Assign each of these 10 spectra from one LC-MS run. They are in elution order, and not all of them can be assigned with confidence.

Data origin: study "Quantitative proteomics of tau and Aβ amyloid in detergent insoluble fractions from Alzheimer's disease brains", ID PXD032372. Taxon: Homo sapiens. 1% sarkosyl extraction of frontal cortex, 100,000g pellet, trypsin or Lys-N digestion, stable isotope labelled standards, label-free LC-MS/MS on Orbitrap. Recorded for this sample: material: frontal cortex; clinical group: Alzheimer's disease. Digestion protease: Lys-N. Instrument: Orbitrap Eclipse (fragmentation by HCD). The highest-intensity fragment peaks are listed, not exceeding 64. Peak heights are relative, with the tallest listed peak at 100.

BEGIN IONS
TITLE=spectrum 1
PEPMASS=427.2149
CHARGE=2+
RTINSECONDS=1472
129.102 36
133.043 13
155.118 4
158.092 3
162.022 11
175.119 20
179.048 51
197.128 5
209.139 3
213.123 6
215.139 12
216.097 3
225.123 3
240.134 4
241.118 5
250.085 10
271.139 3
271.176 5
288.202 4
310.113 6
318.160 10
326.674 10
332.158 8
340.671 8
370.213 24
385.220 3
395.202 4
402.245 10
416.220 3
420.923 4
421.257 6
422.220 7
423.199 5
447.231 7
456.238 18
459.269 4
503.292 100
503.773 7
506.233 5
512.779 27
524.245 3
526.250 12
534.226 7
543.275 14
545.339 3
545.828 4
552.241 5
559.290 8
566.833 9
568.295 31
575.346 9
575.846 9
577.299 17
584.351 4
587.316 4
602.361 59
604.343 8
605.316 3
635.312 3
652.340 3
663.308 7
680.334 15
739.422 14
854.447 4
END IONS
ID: KYIQAAC(cam) (medium)
Matched peaks:
y1	179.048
imm. C(cam)	133.043
y2	250.085
b5	604.343
b5-NH3	587.316
Likely interfering peptide: KELGDHVTNLR/3 at m/z 427.90, with y1 175.119, y2 288.202, y3 402.245, y4 503.292, b5 543.275, y5 602.361, b6 680.334, y6 739.422, y7 854.447

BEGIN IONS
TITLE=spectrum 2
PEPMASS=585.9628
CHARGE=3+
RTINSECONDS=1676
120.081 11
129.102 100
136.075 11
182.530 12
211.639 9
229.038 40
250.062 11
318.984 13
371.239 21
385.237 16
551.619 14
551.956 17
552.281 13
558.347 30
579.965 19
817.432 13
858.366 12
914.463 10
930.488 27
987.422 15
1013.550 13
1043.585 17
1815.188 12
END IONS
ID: KGRGITGVEDKESWHG (low)
Matched peaks:
precursor-H2O 3+	579.965
b8 2+	385.237
y8	987.422
b10	1013.550
y7	858.366

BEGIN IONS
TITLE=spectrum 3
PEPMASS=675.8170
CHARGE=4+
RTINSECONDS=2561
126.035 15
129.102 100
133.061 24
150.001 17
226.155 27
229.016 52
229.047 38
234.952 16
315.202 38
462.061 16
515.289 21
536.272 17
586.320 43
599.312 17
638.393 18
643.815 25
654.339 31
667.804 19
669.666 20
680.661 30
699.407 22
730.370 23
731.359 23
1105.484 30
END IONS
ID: KKAAAPAPEEEM(ox)DEC(cam)EQALAAEPKA (fairly high)
Cleavages seen: 6 of 24
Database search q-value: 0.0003
Organism: Homo sapiens
Order not fixed by the main ion series: A3-A7, P8-A18, A21-E22, P23-A25
Matched peaks:
b2 2+	129.102
y6	586.320
y3	315.202
y7	699.407
y5	515.289
b7	638.393

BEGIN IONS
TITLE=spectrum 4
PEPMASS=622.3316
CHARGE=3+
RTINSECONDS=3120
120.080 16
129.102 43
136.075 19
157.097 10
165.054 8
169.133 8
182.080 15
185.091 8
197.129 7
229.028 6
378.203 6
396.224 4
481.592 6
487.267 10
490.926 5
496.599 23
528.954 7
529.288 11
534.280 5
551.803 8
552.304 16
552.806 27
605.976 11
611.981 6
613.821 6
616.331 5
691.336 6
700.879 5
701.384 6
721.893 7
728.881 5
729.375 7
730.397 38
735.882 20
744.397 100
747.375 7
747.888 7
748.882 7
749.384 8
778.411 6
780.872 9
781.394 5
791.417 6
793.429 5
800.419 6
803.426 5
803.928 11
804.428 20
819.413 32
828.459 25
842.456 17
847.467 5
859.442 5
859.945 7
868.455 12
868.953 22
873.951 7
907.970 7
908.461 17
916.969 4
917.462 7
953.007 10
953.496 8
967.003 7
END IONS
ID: KVSLNC(cam)RARASPFPVY (fairly high)
Cleavages seen: 4 of 15
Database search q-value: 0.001
Organism: Homo sapiens
Order not fixed by the main ion series: S3-F13, P14-V15
Matched peaks:
b13 2+	744.397
y14 2+	819.413
y15 2+	868.953
b13-NH3 2+	735.882
imm. Y	136.075
b15 2+	842.456
imm. F	120.080
y1	182.080
y15-H2O 2+	859.945
y6-H2O	691.336
b11-NH3 2+	613.821
y3	378.203
precursor-H2O 3+	616.331

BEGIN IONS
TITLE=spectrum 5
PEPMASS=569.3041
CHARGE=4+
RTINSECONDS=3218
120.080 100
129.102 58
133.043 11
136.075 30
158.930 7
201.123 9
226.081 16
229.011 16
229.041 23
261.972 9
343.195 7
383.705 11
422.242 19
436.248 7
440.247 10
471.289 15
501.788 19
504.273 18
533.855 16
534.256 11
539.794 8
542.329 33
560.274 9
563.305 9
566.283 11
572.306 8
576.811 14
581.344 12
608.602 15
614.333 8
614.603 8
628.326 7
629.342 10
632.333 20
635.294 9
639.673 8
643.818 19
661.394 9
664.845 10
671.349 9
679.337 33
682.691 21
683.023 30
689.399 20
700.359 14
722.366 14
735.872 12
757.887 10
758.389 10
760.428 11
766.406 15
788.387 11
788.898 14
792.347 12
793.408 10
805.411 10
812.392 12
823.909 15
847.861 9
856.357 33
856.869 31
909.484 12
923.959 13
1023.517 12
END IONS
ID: KATVAAFAASEGHSHPRVVELP (fairly high)
Cleavages seen: 10 of 21
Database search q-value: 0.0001
Order not fixed by the main ion series: K1-A5, S10-E11, G12-S14, H15-V18, L21-P22
Matched peaks:
imm. F	120.080
b6	542.329
b20 3+ isotope	683.023
b20 3+	682.691
b7	689.399
b5	471.289
y10-H2O 2+	576.811
y13 2+	722.366
b20 2+	1023.517
b18 2+	909.484
b8	760.428
y14 2+ isotope	758.389
b14 2+	664.845
y14 2+	757.887
y15 2+	793.408
y11 2+	614.333
b19 3+	639.673
internal ATVA	343.195

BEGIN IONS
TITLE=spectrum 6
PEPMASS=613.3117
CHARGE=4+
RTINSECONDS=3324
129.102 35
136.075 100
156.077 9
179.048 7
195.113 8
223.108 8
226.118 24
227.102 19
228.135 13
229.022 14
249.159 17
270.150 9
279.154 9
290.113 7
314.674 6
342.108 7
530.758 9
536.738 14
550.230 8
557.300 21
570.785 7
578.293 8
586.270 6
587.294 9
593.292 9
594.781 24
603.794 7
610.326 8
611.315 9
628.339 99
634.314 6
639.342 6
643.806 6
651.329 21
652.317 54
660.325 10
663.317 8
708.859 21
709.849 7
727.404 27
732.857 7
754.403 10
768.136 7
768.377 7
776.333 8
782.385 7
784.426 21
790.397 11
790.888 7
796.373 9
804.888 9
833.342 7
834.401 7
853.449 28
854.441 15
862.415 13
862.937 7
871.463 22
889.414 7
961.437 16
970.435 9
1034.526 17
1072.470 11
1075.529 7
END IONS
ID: KGVNTGAVGSYIYDRDPEGKVQP (fairly high)
Cleavages seen: 9 of 22
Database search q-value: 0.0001
Organism: Homo sapiens
Order not fixed by the main ion series: K1-G6, D14-D16, P17-P23
Matched peaks:
imm. Y	136.075
b7	628.339
y11 2+	652.317
b10-H2O	853.449
b8	727.404
y2-H2O	226.118
b10	871.463
b9	784.426
y12 2+	708.859
b6	557.300
y2-NH3	227.102
b11	1034.526
b10-NH3	854.441
internal VQ	228.135
y15 2+	862.415
y13 2+	790.397
y7	754.403
b6 2+	279.154
b7-NH3	611.315
b6-H2O 2+	270.150
b7-H2O	610.326
y10 2+	570.785
y11-NH3 2+	643.806
y6-H2O	639.342
b7 2+	314.674

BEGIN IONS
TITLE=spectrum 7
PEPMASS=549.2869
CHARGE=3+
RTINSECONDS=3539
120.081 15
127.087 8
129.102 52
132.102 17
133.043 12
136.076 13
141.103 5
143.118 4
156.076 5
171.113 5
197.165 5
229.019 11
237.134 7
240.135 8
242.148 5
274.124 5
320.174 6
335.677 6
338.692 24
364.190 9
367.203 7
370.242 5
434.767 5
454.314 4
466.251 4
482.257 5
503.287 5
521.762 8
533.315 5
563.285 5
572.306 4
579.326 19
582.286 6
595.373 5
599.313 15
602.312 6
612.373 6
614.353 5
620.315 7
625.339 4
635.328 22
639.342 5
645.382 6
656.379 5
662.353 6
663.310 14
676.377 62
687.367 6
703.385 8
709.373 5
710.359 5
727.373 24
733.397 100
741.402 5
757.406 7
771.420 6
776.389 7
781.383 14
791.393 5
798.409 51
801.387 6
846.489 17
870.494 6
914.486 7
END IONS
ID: KQLLEENEEKLC(cam)I (fairly high)
Cleavages seen: 7 of 12
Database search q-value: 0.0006
Organism: Homo sapiens
Order not fixed by the main ion series: K1-L3, L4-E5, K10-C12
Matched peaks:
y1	132.102
b2-H2O 2+	120.081
imm. C(cam)	133.043
b2-NH3	240.135
b5	612.373
y5	662.353
b6	741.402
y6	791.393
y4	533.315
b3	370.242
Likely interfering peptide: KQVENAGAIGPSRFGL/3 at m/z 548.63, with y5 579.326, b5 599.313, y6 676.377, b7 727.373, y7 733.397, b8 798.409

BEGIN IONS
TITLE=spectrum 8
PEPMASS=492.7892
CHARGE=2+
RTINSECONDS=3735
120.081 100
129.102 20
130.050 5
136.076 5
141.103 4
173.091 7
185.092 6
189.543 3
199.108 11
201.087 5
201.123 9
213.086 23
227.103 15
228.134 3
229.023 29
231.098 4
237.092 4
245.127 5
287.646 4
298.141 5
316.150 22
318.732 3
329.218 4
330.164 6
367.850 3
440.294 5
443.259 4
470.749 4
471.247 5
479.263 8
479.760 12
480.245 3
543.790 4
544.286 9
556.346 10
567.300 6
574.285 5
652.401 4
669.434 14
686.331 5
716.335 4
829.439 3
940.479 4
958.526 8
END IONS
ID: KSLNLLPEA (high)
Cleavages seen: 4 of 8
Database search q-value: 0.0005
Organism: Homo sapiens
Order not fixed by the main ion series: K1-L3, P7-A9
Matched peaks:
y3	316.150
b6	669.434
b2-NH3	199.108
b5	556.346
y3-H2O	298.141
y2-H2O	201.087
b6-NH3	652.401
b3	329.218
b4	443.259

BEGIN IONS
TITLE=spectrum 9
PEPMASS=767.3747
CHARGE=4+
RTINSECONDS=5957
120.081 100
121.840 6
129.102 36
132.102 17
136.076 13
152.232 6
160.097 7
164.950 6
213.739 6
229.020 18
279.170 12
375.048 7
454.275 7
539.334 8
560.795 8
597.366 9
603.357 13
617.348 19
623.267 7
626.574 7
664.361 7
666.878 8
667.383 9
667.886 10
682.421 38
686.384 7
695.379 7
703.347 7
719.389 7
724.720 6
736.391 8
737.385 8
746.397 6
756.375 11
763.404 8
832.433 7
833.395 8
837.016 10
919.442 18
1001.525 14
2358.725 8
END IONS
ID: KKFISDKDASIVGFFDDSFSEAHSEFL (fairly high)
Cleavages seen: 8 of 26
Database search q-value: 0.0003
Organism: Homo sapiens
Order not fixed by the main ion series: F3-S10, F14-E21, A22-E25
Matched peaks:
imm. F	120.081
b2 2+	129.102
b11 2+	617.348
y1	132.102
y2	279.170
b12 2+ 2nd isotope	667.886
b12 2+ isotope	667.383
b12 2+	666.878
b10 2+	560.795
b13 2+	695.379
b13-H2O 2+	686.384
y6	703.347

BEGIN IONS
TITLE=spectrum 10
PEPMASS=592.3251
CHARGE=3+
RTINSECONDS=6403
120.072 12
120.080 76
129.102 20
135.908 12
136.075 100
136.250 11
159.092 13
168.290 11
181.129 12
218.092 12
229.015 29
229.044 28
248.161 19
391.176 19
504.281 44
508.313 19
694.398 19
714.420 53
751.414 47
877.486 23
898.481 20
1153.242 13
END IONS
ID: KDFLPLYFGWFLTK (high)
Cleavages seen: 8 of 13
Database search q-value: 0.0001
Organism: Homo sapiens
Order not fixed by the main ion series: K1-L4, P5-L6, T13-K14
Matched peaks:
imm. Y	136.075
imm. F	120.080
b6	714.420
y6	751.414
b4	504.281
b7	877.486
y1-H2O	129.102
y7	898.481
internal FGW	391.176
y2	248.161
y5	694.398
y4	508.313
imm. W	159.092
y3 2+	181.129